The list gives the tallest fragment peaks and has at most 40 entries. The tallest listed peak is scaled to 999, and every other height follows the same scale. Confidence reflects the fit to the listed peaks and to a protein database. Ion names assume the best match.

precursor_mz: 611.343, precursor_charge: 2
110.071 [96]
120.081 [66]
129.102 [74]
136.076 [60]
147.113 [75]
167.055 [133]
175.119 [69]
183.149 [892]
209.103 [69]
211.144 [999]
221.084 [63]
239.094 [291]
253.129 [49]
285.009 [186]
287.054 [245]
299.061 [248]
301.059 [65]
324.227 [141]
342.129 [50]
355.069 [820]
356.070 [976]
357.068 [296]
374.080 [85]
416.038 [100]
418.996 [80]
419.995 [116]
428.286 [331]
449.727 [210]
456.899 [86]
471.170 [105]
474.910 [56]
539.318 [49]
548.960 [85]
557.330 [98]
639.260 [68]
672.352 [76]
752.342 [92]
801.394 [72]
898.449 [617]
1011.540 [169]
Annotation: 147.113 y1+ +K; 428.286 y4+ +PAL; 557.330 y5+ +E; 672.352 y6+ +D; 801.394 y7+ +E; 898.449 y8+ +P; 449.727 y8++; 1011.540 y9+ +L; 211.144 b2+ +PI; 324.227 b3+ +L; 129.102 y1-H2O+; 539.318 y5-H2O+; 183.149 a2+; 342.129 int(PED); 471.170 int(PEDE); 639.260 int(PEDEPA)
Match: PILPEDEPALK
How sure: 99%
Elemental formula: C56H92N12O18
Calculated mass: 1220.6653 Da
Measured neutral mass: 1220.671 Da

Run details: Cleavage enzyme: trypsin. MS/MS on Q Exactive, fragmentation by HCD.